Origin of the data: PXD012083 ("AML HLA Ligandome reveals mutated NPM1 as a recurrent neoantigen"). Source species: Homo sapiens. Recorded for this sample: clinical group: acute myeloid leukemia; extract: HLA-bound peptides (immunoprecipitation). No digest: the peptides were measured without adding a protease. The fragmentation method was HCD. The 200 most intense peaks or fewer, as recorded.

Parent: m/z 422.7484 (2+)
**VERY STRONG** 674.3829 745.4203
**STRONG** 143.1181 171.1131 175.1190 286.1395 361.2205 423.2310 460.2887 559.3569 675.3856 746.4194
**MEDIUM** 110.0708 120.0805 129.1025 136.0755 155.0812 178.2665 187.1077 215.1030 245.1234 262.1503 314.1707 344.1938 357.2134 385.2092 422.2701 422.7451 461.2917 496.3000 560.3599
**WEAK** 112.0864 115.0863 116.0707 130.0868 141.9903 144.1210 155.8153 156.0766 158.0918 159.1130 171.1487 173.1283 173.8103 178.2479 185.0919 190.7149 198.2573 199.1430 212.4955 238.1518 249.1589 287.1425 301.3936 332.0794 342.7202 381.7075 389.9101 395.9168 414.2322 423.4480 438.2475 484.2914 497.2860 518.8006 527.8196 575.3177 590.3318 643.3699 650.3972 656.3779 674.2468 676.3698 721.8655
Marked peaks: 112.09 imm R-NH3, 143.12 a_2, 144.12 a_2 isotope, 158.09 y_1-NH3, 159.11 int(VS-CO), 171.11 b_2, 171.15 int(VV-CO), 175.12 y_1, 187.11 int(VS), 199.14 int(VV), 215.10 int(DV), 245.12 y_2-NH3, 262.15 y_2, 286.14 b_3, 287.14 b_3 isotope, 314.17 int(DVV), 344.19 y_3-NH3, 357.21 a_4, 361.22 y_3, 385.21 b_4, 414.23 precursor-NH3^2+, 422.75 precursor^2+, 460.29 y_4, 461.29 y_4 isotope, 559.36 y_5, 560.36 y_5 isotope, 656.38 y_6-H2O, 674.38 y_6, 675.39 y_6 isotope, 745.42 y_7, 746.42 y_7 isotope
Peptide call: VADVVVSR
Match probability: 99%
Monoisotopic mass: 843.4814 Da | Precursor error: +1.0 ppm | Share of listed intensity explained: 76% | Bond coverage: 7 of 7 | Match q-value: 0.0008 | Species: Homo sapiens | Observed mass: 843.482 Da | Order not fixed by the main ion series: none